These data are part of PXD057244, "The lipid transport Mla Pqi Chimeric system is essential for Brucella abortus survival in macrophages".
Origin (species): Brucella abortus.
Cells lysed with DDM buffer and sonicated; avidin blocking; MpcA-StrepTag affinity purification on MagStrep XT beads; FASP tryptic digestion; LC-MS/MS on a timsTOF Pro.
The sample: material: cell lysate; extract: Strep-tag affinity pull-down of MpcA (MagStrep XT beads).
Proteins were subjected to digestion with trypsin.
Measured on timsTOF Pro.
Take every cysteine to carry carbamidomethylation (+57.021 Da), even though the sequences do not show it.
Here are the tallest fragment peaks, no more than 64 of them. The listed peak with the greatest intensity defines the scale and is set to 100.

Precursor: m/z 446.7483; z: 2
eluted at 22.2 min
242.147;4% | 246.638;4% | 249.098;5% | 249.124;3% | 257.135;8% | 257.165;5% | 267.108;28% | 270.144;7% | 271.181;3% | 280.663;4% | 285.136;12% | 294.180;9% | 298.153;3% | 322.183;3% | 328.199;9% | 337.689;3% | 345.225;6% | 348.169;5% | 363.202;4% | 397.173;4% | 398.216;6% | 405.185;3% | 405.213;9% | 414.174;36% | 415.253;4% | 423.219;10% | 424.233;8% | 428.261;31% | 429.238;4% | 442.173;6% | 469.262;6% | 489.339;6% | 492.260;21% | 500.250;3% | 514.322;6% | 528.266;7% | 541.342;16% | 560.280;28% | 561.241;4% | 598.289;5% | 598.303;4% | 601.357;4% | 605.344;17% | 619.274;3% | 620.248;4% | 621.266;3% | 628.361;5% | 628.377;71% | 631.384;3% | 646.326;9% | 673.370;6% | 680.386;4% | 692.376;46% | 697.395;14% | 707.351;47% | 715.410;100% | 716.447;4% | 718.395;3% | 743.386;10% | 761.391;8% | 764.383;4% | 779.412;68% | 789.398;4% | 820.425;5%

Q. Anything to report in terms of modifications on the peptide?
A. Yes, oxidation on M5.

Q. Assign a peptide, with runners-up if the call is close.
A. LSSLM(+15.99)GIR (very strong)

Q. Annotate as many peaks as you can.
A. 270.144 -> b(3)-H2O, 328.199 -> y(3)-NH3, 337.689 -> y(6)-H2O++, 345.225 -> y(3), 428.261 -> y(4)-CH4SO, 492.260 -> y(4), 541.342 -> y(5)-CH4SO, 605.344 -> y(5), 628.377 -> y(6)-CH4SO, 692.376 -> y(6), 715.410 -> y(7)-CH4SO, 761.391 -> y(7)-H2O, 779.412 -> y(7)

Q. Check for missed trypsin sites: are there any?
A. Zero.

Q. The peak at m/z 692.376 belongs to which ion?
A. The m/z 692.376 peak is y(6), meaning the last 6 residues (SLMGIR), charge 1+.